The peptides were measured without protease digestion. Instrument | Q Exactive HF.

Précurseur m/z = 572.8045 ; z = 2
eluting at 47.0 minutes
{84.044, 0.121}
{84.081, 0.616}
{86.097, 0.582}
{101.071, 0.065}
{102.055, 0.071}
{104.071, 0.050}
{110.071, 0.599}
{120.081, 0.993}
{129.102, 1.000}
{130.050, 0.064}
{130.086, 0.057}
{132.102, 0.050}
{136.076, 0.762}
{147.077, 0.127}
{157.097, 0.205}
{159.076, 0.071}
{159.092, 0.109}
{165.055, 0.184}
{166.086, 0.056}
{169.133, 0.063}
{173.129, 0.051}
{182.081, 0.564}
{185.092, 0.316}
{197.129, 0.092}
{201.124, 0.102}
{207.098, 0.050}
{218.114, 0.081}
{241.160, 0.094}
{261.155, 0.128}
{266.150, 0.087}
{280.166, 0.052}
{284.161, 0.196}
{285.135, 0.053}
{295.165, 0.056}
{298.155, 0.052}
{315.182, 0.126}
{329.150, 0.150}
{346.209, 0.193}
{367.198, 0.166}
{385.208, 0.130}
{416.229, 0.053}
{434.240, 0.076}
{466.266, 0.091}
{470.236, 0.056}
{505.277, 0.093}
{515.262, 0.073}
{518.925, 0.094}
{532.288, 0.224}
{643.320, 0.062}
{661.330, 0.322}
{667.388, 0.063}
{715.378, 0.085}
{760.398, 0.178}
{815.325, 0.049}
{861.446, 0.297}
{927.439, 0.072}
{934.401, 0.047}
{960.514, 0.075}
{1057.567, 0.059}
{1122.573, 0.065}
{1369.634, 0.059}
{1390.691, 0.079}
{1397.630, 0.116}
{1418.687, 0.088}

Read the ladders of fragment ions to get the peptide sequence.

Precursor neutral mass is 1143.594 Da (m/z 572.8045, charge state 2+).

y series, read from the C-terminus, beginning at water plus a proton (19.018):
y1 147.077: +128.059 = Q
y2 218.114: +71.037 = A
y3 346.209: +128.095 = K
y4 532.288: +186.079 = W
y5 661.330: +129.042 = E
y6 760.398: +99.068 = V
y7 861.446: +101.048 = T
y8 960.514: +99.068 = V
y9 1057.567: +97.053 = P
Delta mass, final y ion to intact peptide (MH+): 87.03 = S

b series read N-terminus first; origin at a proton (1.007):
b2 185.092: +184.085 = possibly P + S (order not shown)
b3 284.161: +99.069 = V
b4 385.208: +101.047 = T

Peptide matched to the spectrum: SPVTVEWKAQ, computed mass 1143.592 Da.

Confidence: 99%
Fragment annotation: 147.077 y1; 218.114 y2; 346.209 y3; 532.288 y4; 661.330 y5; 760.398 y6; 861.446 y7; 960.514 y8; 1057.567 y9; 185.092 b2; 284.161 b3; 385.208 b4; 130.050 y1-NH3; 515.262 y4-NH3; 643.320 y5-H2O; 266.150 b3-H2O; 367.198 b4-H2O; 466.266 b5-H2O; 157.097 a2; 84.044 imm(E-H2O); 84.081 imm(K-NH3); 101.071 imm(Q); 102.055 imm(E); 159.092 imm(W)